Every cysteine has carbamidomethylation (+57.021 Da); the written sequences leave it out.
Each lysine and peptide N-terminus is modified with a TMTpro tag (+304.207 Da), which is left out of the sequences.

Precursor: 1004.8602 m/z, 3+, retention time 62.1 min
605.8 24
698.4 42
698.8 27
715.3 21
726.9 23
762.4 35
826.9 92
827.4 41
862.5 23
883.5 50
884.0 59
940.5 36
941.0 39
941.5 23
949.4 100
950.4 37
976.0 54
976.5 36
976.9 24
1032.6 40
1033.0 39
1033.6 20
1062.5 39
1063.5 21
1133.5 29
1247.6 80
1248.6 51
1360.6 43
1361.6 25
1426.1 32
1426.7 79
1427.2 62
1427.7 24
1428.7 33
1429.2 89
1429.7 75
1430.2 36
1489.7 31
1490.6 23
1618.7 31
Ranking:
- KGCQQGQGAEINAISENTETLR	probable, 90%
Cleavages seen: 10 of 21
From protein: Thrombospondin-2 (THBS2, A0A5F8A6G6)
Species: Macaca mulatta
Measured neutral mass: 3011.559 Da
Assigned peaks:
605.8 24 b5^2
698.4 42 b7^2
698.8 27 none
715.3 21 y6-H2O
726.9 23 b8^2
762.4 35 b9^2
826.9 92 b10^2
827.4 41 none
862.5 23 y7
883.5 50 none
884.0 59 b11^2
940.5 36 none
941.0 39 b12^2
941.5 23 none
949.4 100 y8
950.4 37 y8 isotope
976.0 54 b13^2
976.5 36 none
976.9 24 none
1032.6 40 b14^2
1033.0 39 none
1033.6 20 none
1062.5 39 y9
1063.5 21 y9 isotope
1133.5 29 y10
1247.6 80 y11
1248.6 51 y11 isotope
1360.6 43 y12
1361.6 25 y12 isotope
1426.1 32 none
1426.7 79 none
1427.2 62 none
1427.7 24 none
1428.7 33 none
1429.2 89 none
1429.7 75 none
1430.2 36 none
1489.7 31 y13
1490.6 23 y13 isotope
1618.7 31 none

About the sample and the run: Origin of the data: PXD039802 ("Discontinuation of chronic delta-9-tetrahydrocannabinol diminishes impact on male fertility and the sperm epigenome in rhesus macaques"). Organism(s): Macaca mulatta. Sample details: run type: fraction series; material: seminal fluid; mixed conditions: pre-THC, moderate THC, heavy THC and post-discontinuation samples plus pooled reference. The enzyme used for digestion was trypsin. Recorded on Orbitrap Fusion. Fragment tolerance: 0.5 m/z.